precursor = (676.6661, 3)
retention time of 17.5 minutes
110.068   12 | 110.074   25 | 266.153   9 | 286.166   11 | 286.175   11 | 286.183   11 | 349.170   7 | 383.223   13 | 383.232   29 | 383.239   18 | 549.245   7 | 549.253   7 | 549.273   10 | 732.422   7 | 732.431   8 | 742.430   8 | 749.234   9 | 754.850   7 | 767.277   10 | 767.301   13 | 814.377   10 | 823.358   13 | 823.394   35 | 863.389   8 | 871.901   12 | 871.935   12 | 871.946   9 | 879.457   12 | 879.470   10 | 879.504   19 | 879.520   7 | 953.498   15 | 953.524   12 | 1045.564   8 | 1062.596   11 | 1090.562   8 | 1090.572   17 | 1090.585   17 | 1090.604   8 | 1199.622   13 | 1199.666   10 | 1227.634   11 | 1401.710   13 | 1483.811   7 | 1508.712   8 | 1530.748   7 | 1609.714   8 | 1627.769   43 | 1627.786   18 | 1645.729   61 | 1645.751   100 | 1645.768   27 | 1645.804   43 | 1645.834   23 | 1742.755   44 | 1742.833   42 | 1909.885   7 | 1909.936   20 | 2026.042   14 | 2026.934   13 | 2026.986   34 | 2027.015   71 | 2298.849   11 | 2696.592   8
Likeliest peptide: HPDRIIFPNHACEDPPAV (probable)
Precursor mass error: +4.0 ppm
Intensity explained: 38%
Backbone bonds with an ion: 8 of 17
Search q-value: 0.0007
Protein: Low-density lipoprotein receptor-related protein 10 (LRP10, Q7Z4F1)
Species: Homo sapiens
Fragment ions: 110.074 immonium H, 266.153 int PPA, 286.175 y3, 349.170 int PNH, 383.232 y4, 732.422 b6, 742.430 int PDRIIF, 814.377 b14-H2O++, 823.394 b14++, 863.389 b15-NH3++, 871.901 b15++, 879.470 b7, 1062.596 a9, 1090.585 b9, 1199.666 a10, 1227.634 b10, 1401.710 b12, 1530.748 b13, 1627.769 b14-H2O, 1645.751 b14, 1742.833 b15

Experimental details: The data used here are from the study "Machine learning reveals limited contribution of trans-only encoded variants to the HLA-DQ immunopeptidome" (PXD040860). The sample derives from Homo sapiens. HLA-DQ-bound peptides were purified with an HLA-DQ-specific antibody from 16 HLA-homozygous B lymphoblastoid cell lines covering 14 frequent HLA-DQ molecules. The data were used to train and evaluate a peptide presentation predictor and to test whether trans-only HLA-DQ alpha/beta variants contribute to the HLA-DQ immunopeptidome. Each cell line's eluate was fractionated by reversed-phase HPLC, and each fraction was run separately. Conditions of this sample: run type: fraction series; strain: IHW09063; material: HLA-homozygous B lymphoblastoid cells; medium: RPMI with 15% fetal bovine serum and sodium pyruvate; extract: HLA-DQ-bound peptides (SPVL3 antibody affinity eluate); fraction: RP-HPLC fraction 21. There was no protease digestion in this experiment. Measured on TripleTOF 5600.